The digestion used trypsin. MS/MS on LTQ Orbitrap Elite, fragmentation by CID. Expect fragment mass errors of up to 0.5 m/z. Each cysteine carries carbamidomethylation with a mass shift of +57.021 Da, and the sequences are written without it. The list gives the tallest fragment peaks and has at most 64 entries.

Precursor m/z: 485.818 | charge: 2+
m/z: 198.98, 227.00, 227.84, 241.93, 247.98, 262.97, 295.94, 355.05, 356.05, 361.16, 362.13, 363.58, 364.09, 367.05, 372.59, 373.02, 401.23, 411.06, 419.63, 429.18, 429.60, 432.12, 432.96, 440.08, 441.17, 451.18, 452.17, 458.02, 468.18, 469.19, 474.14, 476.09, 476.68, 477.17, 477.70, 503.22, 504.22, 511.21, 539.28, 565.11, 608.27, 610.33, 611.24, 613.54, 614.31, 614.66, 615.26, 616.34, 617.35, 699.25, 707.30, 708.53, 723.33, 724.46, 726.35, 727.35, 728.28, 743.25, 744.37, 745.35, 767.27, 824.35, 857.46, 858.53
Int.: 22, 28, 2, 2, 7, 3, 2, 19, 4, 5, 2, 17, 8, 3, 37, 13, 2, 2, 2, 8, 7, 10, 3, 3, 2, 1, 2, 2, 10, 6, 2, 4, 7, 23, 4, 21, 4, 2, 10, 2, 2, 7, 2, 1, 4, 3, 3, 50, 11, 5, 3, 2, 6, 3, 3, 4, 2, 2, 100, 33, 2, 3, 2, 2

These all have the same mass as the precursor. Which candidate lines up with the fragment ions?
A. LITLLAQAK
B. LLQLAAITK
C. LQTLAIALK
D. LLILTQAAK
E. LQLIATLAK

B, namely LLQLAAITK. Matched b and y ions by option: 7 for A, 16 for B, 4 for C, 6 for D and 10 for E.

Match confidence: 0.99
Ions assigned: 198.98 is a2 | 227.00 is b2 | 247.98 is y2 | 355.05 is b3 | 356.05 is b3 M+1 | 361.16 is y3 | 362.13 is y3 M+1 | 363.58 is y7-H2O^2 | 372.59 is y7^2 | 429.18 is y8^2 | 432.12 is y4 | 432.96 is y4 M+1 | 468.18 is b4 | 476.68 is precursor-H2O^2 | 503.22 is y5 | 504.22 is y5 M+1 | 539.28 is b5 | 610.33 is b6 | 611.24 is b6 M+1 | 616.34 is y6 | 617.35 is y6 M+1 | 723.33 is b7 | 724.46 is b7 M+1 | 726.35 is y7-H2O | 727.35 is y7-NH3 | 728.28 is y7-NH3 M+1 | 744.37 is y7 | 745.35 is y7 M+1 | 824.35 is b8 | 857.46 is y8